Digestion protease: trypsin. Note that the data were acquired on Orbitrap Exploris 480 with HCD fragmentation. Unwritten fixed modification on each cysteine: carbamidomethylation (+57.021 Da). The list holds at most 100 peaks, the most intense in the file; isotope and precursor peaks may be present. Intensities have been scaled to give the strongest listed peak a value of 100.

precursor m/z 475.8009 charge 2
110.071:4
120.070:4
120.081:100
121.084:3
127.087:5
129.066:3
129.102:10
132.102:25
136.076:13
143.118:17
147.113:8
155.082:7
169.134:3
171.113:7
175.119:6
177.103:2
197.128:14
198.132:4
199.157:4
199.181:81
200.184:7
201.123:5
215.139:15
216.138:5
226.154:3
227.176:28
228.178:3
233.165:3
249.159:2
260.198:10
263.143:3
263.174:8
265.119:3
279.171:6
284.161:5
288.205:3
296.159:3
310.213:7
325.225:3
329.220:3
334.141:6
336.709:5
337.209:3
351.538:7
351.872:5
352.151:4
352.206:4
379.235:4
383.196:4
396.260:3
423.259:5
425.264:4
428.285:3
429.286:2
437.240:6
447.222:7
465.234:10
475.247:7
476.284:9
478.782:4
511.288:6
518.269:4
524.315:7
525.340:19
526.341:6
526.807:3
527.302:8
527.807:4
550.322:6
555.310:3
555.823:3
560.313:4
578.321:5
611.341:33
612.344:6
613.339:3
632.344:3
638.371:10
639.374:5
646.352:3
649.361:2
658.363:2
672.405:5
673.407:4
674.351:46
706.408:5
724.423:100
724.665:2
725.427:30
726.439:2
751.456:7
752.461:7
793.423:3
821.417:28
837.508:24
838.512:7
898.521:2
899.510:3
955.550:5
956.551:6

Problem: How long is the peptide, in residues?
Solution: Residue count: 8.

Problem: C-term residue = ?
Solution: K, lysine.

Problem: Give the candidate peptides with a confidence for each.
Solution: {"LLLSTYIK": "very high, 99%"}

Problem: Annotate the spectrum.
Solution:
724.42 → y6
199.18 → a2
611.34 → y5
725.43 → y6 M+1
227.18 → b2
837.51 → y7
136.08 → immonium Y
260.20 → y2
129.10 → y1-H2O
465.23 → internal LSTY
147.11 → y1
200.18 → a2 M+1
838.51 → y7 M+1
524.32 → y4
334.14 → internal STY-H2O
612.34 → y5 M+1
423.26 → y3
706.41 → y6-H2O
352.15 → internal STY
228.18 → b2 M+1

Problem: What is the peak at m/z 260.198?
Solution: Ion y2 is the peak at m/z 260.198: the last 2 residues (IK), charge 1+.

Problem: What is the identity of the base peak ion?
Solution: m/z 724.423 is identified as y6, representing the last 6 residues (LSTYIK), charge 1+.

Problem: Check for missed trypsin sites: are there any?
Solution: Count: 0.